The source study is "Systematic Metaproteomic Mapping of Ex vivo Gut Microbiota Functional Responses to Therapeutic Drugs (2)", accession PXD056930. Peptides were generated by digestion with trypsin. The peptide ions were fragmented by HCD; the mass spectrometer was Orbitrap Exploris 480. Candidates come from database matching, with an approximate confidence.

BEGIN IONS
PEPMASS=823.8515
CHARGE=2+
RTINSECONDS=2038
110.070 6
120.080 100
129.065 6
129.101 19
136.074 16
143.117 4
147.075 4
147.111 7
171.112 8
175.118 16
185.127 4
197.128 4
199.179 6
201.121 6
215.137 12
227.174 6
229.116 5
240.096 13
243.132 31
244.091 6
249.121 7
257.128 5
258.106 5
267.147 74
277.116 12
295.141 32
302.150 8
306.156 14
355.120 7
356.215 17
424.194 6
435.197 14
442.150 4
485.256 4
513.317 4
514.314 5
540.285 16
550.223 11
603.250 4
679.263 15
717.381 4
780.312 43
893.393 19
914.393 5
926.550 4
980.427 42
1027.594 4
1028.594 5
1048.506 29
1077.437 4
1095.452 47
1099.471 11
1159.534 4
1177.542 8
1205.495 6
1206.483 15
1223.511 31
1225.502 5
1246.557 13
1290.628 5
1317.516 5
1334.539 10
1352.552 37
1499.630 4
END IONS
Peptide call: FFEQDSLTEDEMR
Match confidence: secure, 99%
Monoisotopic mass: 1645.6930 Da
Matched intensity: 67%
Bond coverage: 12 of 12
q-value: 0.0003
Precursor neutral mass: 1645.688 Da
Order not shown by the fragments: none
Explained peaks:
F immonium 120.080
a2 267.147
y9 1095.452
y6 780.312
y8 980.427
y11 1352.552
b2 295.141
y10 1223.511
y7 893.393
y1 175.118
y10-NH3 1206.483
y5 679.263
y2 306.156
y3 435.197
internal EQ-H2O 240.096
internal FE 277.116
internal LT 215.137
y4 550.223
y11-H2O 1334.539
internal FE-CO 249.121
y10-H2O 1205.495
internal SL 201.121
internal QD 244.091
internal EQ 258.106
y9-H2O 1077.437
y12 1499.630
internal LT-H2O 197.128
y10-H2O++ 603.250
Probably co-isolated: IELLEPTSEDSTIAK (2+), giving y1 147.111, b2 243.132, b3 356.215, y10 1048.506, y11 1177.542, y12 1290.628